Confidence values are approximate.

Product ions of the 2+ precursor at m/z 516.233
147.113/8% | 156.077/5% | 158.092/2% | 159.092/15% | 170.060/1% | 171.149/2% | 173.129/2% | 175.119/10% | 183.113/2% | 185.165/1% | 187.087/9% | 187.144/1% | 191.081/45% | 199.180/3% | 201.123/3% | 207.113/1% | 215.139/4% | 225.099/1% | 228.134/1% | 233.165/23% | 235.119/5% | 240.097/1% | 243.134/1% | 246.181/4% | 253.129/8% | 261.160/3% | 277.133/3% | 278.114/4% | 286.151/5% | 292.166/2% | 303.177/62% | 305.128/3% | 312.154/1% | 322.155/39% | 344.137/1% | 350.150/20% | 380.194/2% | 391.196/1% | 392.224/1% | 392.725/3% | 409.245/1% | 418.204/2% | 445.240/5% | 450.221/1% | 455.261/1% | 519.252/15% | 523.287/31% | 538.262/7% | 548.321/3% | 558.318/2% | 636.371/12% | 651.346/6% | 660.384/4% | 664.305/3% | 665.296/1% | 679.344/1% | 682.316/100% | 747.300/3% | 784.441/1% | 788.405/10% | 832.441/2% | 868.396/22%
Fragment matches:
- 175.119: y(1)
- 303.177: y(2)
- 418.204: y(3)
- 519.252: y(4)
- 682.316: y(5)
- 868.396: y(6)
- 350.150: b(2)
- 158.092: y(1)-NH3
- 286.151: y(2)-NH3
- 664.305: y(5)-H2O
- 322.155: a(2)
- 159.092: immonium W
Peptide: YWYTDQR
Match confidence: 99%
Modified residues: none; Explained intensity: 54%; Bonds covered: 6 of 6; Species: Mus musculus; Peptide ends: one end was not made by the enzyme; Order taken from the database: none

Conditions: The sample was obtained from Mus musculus. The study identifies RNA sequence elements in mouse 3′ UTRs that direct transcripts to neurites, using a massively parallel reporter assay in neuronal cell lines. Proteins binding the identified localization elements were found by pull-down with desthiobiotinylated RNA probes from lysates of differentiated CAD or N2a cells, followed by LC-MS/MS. Desthiobiotinylated in vitro transcribed RNA probes on streptavidin beads incubated with differentiated CAD or N2a cell lysate; eluates TCA-precipitated, microwave-assisted trypsin digestion; nanoAcquity UPLC with Q Exactive, HCD; MaxQuant label-free. Experimental condition: material: RNA pull-down eluate from differentiated neuronal cell lysate; extract: desthiobiotinylated RNA affinity purification. Proteins were cut into peptides with trypsin. The spectra were recorded on Q Exactive HF. Fragment m/z values are singly charged equivalents where a charge could be assigned, and as recorded otherwise.